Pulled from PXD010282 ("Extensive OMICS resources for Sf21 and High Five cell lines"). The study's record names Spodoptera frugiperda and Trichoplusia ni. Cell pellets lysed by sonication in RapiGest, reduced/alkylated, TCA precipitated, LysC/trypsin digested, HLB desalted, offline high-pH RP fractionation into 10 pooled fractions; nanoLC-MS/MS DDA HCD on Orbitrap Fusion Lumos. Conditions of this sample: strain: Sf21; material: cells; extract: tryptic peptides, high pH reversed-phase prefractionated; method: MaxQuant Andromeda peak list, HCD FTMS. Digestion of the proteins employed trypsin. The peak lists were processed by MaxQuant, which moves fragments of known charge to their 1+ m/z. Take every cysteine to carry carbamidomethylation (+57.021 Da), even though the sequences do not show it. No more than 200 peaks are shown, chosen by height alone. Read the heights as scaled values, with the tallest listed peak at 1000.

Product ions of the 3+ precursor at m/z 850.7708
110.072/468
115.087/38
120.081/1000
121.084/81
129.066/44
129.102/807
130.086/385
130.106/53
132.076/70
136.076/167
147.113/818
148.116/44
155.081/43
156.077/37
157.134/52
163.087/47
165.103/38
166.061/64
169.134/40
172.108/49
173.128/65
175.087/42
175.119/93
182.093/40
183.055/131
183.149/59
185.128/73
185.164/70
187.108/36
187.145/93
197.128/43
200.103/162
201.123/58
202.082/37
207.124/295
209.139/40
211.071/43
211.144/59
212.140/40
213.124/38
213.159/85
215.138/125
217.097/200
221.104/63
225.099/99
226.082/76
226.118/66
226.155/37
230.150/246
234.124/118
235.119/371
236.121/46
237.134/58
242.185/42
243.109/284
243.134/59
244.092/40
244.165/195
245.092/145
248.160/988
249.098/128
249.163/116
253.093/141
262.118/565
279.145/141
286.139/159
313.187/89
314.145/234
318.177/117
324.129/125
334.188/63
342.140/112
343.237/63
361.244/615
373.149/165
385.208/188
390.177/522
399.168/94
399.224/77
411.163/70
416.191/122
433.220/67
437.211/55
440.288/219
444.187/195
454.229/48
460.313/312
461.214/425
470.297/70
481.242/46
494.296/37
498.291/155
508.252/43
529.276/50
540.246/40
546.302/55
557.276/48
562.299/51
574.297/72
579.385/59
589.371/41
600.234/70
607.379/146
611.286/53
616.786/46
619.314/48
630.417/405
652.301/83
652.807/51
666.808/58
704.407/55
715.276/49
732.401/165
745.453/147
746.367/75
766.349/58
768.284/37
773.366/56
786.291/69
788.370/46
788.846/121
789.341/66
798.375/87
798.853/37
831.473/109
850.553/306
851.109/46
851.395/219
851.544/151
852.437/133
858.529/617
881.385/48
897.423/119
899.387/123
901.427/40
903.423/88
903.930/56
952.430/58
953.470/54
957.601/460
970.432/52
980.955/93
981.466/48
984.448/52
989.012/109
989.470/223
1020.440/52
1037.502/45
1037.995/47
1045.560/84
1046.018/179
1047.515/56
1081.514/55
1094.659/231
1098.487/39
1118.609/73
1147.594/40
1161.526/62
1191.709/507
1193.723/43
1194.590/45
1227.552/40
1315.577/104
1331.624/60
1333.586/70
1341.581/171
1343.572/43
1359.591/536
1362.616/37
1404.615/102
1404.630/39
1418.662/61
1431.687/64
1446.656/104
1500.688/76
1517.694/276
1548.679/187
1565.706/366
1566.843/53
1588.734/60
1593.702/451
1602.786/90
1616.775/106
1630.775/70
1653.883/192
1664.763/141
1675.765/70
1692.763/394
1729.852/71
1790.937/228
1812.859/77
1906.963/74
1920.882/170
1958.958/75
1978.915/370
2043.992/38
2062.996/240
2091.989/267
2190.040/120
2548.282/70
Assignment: FNQALADHSSSSNPHVIDGIVLTK
Confidence: 0.99
Intensity explained: 62%
Bond coverage: 17 of 23
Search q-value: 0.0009
Stretches of unproven order: F1-N2, A6-D7, S10-N13, G19-I20
Ions assigned:
* 147.11 = y1
* 248.16 = y2
* 361.24 = y3
* 460.31 = y4
* 630.42 = y6
* 858.53 = y8
* 957.60 = y9
* 1094.66 = y10
* 1191.71 = y11
* 1566.84 = y15
* 1653.88 = y16
* 1790.94 = y17
* 989.01 = y19 2+
* 262.12 = b2
* 390.18 = b3
* 461.21 = b4
* 574.30 = b5
* 897.42 = b8
* 984.45 = b9
* 1359.59 = b13
* 1593.70 = b15
* 1692.76 = b16
* 903.42 = b17 2+
* 1920.88 = b18
* 2190.04 = b21
* 129.10 = y1-H2O
* 130.09 = y1-NH3
* 230.15 = y2-H2O
* 343.24 = y3-H2O
* 470.30 = y9-H2O 2+
* 245.09 = b2-NH3
* 373.15 = b3-NH3
* 444.19 = b4-NH3
* 557.28 = b5-NH3
* 1341.58 = b13-H2O
* 788.85 = b15-NH3 2+
* 952.43 = b18-NH3 2+
* 234.12 = a2
* 433.22 = a4
* 546.30 = a5
* 1565.71 = a15
* 157.13 = AL-CO internal
* 172.11 = QA-CO internal
* 185.13 = AL internal
* 185.16 = VI-CO internal
* 187.15 = LT-CO internal
* 197.13 = LT-H2O internal
* 200.10 = QA internal
* 202.08 = SN internal
* 207.12 = PH-CO internal
* 209.14 = HV-CO internal
* 213.16 = VI internal
* 215.14 = LT internal
* 225.10 = HS internal
* 235.12 = PH internal
* 237.13 = HV internal
* 243.11 = NQ internal
* 253.09 = DH internal
* 286.14 = IDG internal
* 313.19 = QAL internal
* 314.15 = NQA internal
* 324.13 = ADH internal
* 334.19 = PHV internal
* 385.21 = VIDG internal
* 399.22 = IDGI internal
* 411.16 = ADHS internal
* 437.21 = LADH internal
* 562.30 = PHVID internal
* 110.07 = immonium H
* 120.08 = immonium F
* 121.08 = immonium F isotope
* 130.11 = y1-H2O isotope
* 148.12 = y1 isotope
* 236.12 = PH internal isotope
* 249.16 = y2 isotope
* 789.34 = b15-NH3 2+ isotope
* 903.93 = b17 2+ isotope